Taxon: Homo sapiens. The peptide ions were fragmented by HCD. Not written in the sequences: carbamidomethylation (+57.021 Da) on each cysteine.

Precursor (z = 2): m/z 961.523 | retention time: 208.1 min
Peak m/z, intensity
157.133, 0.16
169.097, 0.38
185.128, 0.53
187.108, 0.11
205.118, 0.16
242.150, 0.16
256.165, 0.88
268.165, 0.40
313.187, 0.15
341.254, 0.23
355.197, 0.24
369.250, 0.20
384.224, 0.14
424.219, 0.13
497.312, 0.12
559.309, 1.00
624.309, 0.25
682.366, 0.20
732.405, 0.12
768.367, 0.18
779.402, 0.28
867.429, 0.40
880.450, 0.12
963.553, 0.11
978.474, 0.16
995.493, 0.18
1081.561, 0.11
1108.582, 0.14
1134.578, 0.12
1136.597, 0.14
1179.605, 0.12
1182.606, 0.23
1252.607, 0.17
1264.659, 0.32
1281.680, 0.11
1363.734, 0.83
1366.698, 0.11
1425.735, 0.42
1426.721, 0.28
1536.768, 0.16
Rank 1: LAALQGSVTSAHQVPAVSSV
Reliability: 0.99
Chemical formula: C83H140N24O28; Calculated monoisotopic mass: 1921.0269 Da; Backbone bonds with an ion: 11 of 19; Organism: Homo sapiens; Observed mass: 1921.031 Da; Order not fixed by the main ion series: L1-A2, G6-S7, S10-H12, P15-S18, S19-V20
Matched peaks:
ion	m/z
a2	157.133
internal PA	169.097
b2	185.128
y2-H2O	187.108
y2	205.118
internal LQ	242.150
b3	256.165
internal VPA	268.165
internal ALQ	313.187
a4	341.254
internal PAVS	355.197
b4	369.250
internal AALQ	384.224
b5	497.312
y6	559.309
b14 2+	682.366
y11	1081.561
b12	1136.597
y12	1182.606
b13	1264.659
y13	1281.680
b14	1363.734
y15	1425.735
y16-NH3	1536.768